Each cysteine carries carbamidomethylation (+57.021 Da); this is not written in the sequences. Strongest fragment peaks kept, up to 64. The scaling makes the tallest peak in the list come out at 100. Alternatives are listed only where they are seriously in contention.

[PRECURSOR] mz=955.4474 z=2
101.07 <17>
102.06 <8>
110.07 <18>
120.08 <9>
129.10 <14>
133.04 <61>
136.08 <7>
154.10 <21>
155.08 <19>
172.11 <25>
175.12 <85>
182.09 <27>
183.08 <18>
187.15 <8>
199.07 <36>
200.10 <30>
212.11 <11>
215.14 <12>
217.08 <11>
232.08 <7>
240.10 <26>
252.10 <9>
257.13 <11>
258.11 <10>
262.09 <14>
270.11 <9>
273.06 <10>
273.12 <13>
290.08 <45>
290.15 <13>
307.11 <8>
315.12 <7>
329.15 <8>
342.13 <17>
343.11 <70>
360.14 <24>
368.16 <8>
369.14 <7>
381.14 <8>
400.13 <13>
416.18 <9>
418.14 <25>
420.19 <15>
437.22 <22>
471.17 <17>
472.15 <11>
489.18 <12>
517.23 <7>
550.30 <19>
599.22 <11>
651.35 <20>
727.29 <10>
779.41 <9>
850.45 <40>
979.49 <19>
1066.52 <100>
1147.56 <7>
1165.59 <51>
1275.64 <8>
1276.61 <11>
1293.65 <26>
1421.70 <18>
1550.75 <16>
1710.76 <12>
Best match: QACEQQVSEAQTLFDR (high)
Formula: C78H124N24O30S
Calculated monoisotopic mass: 1908.8636 Da
Precursor error: +8.7 ppm
Bond coverage: 14 of 15
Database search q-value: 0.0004
Protein: Endophilin-B1 (CSKR_103167, A0A3R7CWF3)
Residues: 186-201
Organism: Clonorchis sinensis
Measured neutral mass: 1908.880 Da
Ion assignments: 101.07: a1, 102.06: E immonium, 120.08: F immonium, 133.04: C(cam) immonium, 172.11: a2, 175.12: y1, 182.09: b2-H2O, 183.08: b2-NH3, 187.15: int. TL-CO, 199.07: int. SE-H2O, 200.10: b2, 215.14: int. TL, 217.08: int. SE, 232.08: int. AC, 240.10: int. EQ-H2O, 257.13: int. QQ, 258.11: int. EQ, 262.09: int. CE-CO, 273.12: y2-NH3, 290.08: int. CE, 290.15: y2, 342.13: b3-H2O, 343.11: b3-NH3, 360.14: b3, 400.13: int. CEQ-H2O, 416.18: int. SEAQ, 418.14: int. CEQ, 420.19: y3-NH3, 437.22: y3, 471.17: b4-H2O, 472.15: b4-NH3, 489.18: b4, 550.30: y4, 599.22: b5-H2O, 651.35: y5, 727.29: b6-H2O, 779.41: y6, 850.45: y7, 979.49: y8, 1066.52: y9, 1165.59: y10, 1275.64: y11-H2O, 1276.61: y11-NH3, 1293.65: y11, 1421.70: y12, 1550.75: y13

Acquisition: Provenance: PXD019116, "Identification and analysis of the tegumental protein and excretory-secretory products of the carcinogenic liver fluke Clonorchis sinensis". Organisms in this study: Rattus norvegicus and Clonorchis sinensis. Sample details: time: adult stage. The sample was digested using trypsin. The measurements were made on LTQ Orbitrap Elite.